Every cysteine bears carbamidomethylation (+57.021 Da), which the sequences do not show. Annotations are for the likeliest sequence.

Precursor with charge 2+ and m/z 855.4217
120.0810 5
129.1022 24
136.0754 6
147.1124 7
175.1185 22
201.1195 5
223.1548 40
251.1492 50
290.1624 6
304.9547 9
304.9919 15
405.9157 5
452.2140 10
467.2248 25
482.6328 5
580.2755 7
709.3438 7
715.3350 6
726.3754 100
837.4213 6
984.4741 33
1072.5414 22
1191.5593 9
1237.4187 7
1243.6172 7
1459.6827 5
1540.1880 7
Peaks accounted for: 147.1124 = y1+ +K, 726.3754 = y6+, 1243.6172 = y11+, 251.1492 = b2+ +HL, 467.2248 = b4+ +TD, 984.4741 = b9+, 129.1022 = y1-H2O+, 709.3438 = y6-NH3+, 223.1548 = a2+, 452.2140 = internal PPEQ, 136.0754 = imm. Y
ID: HLTDPSYGIPPEQQK [good, 90%]
Modifications: none
Elemental formula: C76H116N20O25
Monoisotopic mass: 1708.8420 Da
Precursor mass error: -7.7 ppm
Matched intensity: 69%
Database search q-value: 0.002
Protein: DNA-directed RNA polymerase I subunit RPA2 (Polr1b, P70700)
Location: 18-32
Taxon: Mus musculus
Order not shown by the fragments: H1-L2, T3-D4, P5-I9, P10-Q14

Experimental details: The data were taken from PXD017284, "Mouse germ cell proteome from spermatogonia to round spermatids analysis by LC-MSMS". This sample is of Mus musculus origin. The sample: material: male germ cells; fraction: fraction 1. Enzymatic digestion was performed using trypsin. The instrument was Q Exactive HF, and the fragmentation method was HCD.